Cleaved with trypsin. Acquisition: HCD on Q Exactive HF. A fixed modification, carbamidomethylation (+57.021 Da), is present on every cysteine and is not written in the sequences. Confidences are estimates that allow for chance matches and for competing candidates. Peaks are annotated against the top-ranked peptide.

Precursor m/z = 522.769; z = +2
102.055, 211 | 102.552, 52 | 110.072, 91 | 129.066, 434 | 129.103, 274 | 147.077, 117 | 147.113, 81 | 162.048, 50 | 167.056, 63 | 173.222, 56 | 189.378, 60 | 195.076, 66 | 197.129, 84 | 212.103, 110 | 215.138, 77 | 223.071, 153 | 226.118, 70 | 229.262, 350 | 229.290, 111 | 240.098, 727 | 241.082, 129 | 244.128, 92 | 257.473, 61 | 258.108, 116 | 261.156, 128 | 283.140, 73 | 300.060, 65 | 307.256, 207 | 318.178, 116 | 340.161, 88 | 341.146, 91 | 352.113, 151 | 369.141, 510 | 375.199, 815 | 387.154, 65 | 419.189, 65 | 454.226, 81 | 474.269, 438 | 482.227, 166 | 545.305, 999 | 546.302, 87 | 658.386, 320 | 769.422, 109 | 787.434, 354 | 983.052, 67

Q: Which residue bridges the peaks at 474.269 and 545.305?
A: gap=71.036; residue=alanine (A); residue mass=71.037

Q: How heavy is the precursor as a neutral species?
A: 1043.523 Da, the result of (m/z minus 1.00728) times 2.

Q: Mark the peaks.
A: 147.11 y1+ +K, 261.16 y2+ +N, 318.18 y3+ +G, 375.20 y4+ +G, 474.27 y5+ +V, 545.31 y6+ +A, 658.39 y7+ +I, 787.43 y8+ +E, 258.11 b2+ +EQ, 387.15 b3+ +E, 129.10 y1-H2O+, 244.13 y2-NH3+, 769.42 y8-H2O+, 240.10 b2-H2O+, 241.08 b2-NH3+, 369.14 b3-H2O+, 482.23 b4-H2O+, 102.06 a1+

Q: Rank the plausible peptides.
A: EQEIAVGGNK
Match probability: 99%

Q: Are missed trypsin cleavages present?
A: There are none.

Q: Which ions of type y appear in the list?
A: y1, y2, y3, y4, y5, y6, y7 and y8.